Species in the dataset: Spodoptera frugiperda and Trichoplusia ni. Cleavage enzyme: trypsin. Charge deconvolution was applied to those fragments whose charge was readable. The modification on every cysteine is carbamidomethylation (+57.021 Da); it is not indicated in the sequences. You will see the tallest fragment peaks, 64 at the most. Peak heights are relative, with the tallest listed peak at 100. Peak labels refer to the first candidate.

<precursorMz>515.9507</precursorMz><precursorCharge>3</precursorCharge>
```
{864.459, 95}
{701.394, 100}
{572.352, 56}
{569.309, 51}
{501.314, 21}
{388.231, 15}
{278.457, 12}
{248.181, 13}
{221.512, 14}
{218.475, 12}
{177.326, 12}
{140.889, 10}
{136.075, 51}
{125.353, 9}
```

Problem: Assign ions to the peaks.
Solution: 388.231 (y3 +NVR); 501.314 (y4 +L); 572.352 (y5 +A); 701.394 (y6 +E); 864.459 (y7 +Y); 569.309 (b5); 136.075 (Y immonium)

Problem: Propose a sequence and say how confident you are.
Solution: NLVNQLYEALNVR - secure, 99%

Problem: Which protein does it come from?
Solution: Calcium uniporter protein (LOC118280916, A0A9R0F2T6, Spodoptera frugiperda), residues 216 to 228 (other genes whose proteins hold it: 2).

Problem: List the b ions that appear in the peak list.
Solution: b5.